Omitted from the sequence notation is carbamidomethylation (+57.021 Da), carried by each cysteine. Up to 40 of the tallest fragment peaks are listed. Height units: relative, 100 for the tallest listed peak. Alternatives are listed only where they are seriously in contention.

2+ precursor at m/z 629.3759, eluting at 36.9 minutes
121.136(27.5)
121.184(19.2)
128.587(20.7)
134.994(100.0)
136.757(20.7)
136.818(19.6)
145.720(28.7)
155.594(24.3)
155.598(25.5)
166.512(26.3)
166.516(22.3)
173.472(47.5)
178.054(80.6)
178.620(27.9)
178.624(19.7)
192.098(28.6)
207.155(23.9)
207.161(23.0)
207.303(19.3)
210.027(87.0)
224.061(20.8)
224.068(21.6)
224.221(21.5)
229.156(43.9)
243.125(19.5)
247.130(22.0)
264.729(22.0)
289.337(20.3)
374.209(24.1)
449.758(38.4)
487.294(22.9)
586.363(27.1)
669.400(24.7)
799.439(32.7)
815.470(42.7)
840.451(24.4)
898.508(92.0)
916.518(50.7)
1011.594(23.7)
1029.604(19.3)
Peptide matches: {"VPYLLTQTLLP": "85%"}
Monoisotopic mass: 1256.7380 Da | Bond coverage: 4 of 10 | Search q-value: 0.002 | Species: Kuenenia stuttgartiensis | Order taken from the database: V1-L5, T6-Q7, L10-P11
Peak annotations: 229.156: y2, 374.209: internal PYL, 487.294: internal PYLL, 586.363: b5, 669.400: b6-H2O, 815.470: b7, 898.508: b8-H2O, 916.518: b8, 1011.594: b9-H2O, 1029.604: b9

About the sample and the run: Material from Candidatus Kuenenia stuttgartensis was analysed. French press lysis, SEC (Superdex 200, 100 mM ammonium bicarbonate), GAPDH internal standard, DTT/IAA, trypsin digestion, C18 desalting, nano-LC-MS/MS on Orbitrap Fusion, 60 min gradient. Proteolysis was carried out with trypsin. Acquisition: HCD on Orbitrap Fusion.